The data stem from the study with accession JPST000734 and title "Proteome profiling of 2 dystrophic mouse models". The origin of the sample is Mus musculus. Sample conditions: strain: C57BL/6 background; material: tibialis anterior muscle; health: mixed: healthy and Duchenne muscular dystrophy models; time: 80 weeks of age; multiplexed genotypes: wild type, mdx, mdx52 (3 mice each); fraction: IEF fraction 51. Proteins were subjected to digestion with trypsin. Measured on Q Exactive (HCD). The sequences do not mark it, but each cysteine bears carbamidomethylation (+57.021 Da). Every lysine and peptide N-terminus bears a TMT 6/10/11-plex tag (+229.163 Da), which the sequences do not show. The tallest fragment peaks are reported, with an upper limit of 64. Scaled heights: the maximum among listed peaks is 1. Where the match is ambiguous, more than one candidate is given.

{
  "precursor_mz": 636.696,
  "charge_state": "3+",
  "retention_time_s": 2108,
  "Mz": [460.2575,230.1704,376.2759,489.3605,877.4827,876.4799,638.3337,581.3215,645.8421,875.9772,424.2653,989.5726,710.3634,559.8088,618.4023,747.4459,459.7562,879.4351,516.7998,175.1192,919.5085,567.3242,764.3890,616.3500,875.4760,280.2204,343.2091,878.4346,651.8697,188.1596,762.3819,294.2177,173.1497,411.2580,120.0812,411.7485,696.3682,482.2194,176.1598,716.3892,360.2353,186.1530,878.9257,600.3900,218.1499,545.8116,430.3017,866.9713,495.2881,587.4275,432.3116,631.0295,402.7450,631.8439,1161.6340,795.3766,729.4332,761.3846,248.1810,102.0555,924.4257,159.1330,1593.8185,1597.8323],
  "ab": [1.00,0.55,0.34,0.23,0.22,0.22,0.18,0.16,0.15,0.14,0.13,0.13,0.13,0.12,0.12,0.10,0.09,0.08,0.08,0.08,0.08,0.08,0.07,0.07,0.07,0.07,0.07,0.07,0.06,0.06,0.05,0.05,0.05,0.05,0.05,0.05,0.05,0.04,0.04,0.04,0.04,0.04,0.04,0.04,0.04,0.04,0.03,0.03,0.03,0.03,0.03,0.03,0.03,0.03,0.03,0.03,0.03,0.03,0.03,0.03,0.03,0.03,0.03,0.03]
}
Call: KCGDLEEELK [98%]
Modifications: only the fixed ones
Calculated monoisotopic mass: 1907.0642 Da
Matched intensity: 60%
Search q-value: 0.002
Neutral mass: 1907.066 Da
Specificity: one end was not made by the enzyme
Order not fixed by the main ion series: C2-G3
Fragment assignments: 102.0555: Imm-E | 230.1704: tag ion | 294.2177: b1++ | 376.2759: y1+ | 402.7450: b3++ | 460.2575: b4++ | 489.3605: y2+ | 495.2881: y6++ | 516.7998: b5++ | 581.3215: b6++ | 587.4275: b1+ | 600.3900: y3-H2O+ | 618.4023: y3+ | 645.8421: b7++ | 710.3634: b8++ | 729.4332: y4-H2O+ | 876.4799: y5+ | 877.4827: y5+ M+1 | 919.5085: b4+ | 989.5726: y6+ | 1161.6340: b6+